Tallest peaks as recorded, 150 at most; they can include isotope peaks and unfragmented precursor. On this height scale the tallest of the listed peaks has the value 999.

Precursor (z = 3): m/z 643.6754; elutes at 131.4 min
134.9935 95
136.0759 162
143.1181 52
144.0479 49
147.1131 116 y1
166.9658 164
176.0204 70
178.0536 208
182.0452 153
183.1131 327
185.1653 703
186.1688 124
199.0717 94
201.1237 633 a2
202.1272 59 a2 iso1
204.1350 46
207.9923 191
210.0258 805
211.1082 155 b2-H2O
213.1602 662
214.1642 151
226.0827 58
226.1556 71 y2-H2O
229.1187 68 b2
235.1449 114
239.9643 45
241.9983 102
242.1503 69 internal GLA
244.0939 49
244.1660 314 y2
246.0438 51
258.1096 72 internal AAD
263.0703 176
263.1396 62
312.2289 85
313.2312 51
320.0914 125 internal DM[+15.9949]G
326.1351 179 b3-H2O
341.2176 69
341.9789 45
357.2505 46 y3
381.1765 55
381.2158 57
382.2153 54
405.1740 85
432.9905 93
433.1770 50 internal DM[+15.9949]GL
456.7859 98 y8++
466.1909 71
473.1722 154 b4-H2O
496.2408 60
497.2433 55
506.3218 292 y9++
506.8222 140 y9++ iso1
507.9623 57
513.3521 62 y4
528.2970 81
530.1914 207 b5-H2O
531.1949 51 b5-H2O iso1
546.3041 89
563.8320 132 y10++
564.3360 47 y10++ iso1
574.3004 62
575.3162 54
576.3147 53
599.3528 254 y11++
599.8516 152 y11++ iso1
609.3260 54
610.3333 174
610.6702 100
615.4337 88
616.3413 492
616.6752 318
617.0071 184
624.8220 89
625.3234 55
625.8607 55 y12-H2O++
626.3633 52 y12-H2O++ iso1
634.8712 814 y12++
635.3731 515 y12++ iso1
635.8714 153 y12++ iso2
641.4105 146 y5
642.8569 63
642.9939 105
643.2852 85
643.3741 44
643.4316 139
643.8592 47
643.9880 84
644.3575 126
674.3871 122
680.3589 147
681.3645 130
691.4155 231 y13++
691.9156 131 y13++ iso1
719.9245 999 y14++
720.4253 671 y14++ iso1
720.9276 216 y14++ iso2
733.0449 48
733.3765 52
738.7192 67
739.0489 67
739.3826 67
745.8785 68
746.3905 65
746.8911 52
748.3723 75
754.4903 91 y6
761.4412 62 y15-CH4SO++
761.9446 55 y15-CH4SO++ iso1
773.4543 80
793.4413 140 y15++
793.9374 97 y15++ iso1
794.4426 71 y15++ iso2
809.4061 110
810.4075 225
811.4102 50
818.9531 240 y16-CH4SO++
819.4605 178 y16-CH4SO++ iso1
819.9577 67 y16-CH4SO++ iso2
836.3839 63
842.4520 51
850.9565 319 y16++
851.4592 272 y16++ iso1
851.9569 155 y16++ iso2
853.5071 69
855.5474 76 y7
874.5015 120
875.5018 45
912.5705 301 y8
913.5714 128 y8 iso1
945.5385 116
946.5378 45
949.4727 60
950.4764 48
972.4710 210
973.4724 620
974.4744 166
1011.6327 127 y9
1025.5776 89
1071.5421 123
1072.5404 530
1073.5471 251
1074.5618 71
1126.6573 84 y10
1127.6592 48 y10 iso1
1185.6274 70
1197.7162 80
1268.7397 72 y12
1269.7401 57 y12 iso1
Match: EVDM[+15.9949]GLAADVGTLQRLPK (confidence 0.99)
Modifications: oxidation on M4
Theoretical neutral mass: 1928.0037 Da
Mass error: +0.3 ppm
Explained intensity: 45%
Cleavages seen: 16 of 17
From protein: Delta(3,5)-Delta(2,4)-dienoyl-CoA isomerase, mitochondrial (Ech1, O35459)
Protein's organism: Mus musculus
Precursor neutral mass: 1928.004 Da
Probable co-eluting peptide: VLVYEALDYAK (2+), giving b2 213.16, b3 312.23, y3 381.22, y4 496.24, y5 609.33, y6 680.36, y7 809.41, y8 972.47, y9 1071.54

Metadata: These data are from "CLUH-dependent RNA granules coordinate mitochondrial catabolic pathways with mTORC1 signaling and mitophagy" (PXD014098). The sample was prepared from Mus musculus. Experimental condition: material: primary hepatocytes; genotype: liver-specific Cluh knockout. Digestion enzyme: trypsin. Fragment spectra were generated by HCD and measured on Q Exactive.